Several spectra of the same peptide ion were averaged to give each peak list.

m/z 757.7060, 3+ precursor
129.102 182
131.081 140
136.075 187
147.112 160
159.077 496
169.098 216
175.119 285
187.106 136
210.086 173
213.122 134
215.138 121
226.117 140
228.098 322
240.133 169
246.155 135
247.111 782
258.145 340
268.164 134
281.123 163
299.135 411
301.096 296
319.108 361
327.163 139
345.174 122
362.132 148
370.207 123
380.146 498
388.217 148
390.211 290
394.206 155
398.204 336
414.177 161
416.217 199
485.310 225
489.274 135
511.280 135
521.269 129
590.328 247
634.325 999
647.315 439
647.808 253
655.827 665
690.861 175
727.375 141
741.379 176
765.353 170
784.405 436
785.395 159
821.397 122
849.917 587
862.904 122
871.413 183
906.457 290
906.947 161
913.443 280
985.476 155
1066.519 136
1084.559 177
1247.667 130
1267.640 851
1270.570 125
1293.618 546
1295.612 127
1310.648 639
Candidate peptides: {"TGVSALGC(cam)TLPEK(co2)EGHTVSGAR": 0.85, "TGVSAIGC(cam)TLPEK(co2)EGHTVSGAR": 0.15}
PTMs: carbamidomethylation on C8 and carboxylation on K13 | Cleavages seen: 12 of 21 | Stretches of unproven order: T1-G2, L6-K13, S19-G20
Peak identities for the leading candidate: y12-H2O+ at 1293.618, b2+ at 159.077, y12-H2O++ at 647.315, y8+ at 784.405, int. GC(cam)T at 319.108, b3+ at 258.145, b5-H2O+ at 398.204, int. GC(cam)T-H2O at 301.096, y4+ at 390.211, y1+ at 175.119, y9+ at 913.443, y12-NH3++ at 647.808, y6+ at 590.328, b5+ at 416.217, b3-H2O+ at 240.133, y8+ isotope at 785.395, a5+ at 388.217, y7+ at 727.375, a2+ at 131.081, b4-H2O+ at 327.163, b6-H2O+ at 511.280, y2+ at 246.155, y5+ at 489.274, b4+ at 345.174, y16-H2O++ at 862.904

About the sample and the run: The material is from Escherichia coli. Spectra were acquired by HCD fragmentation.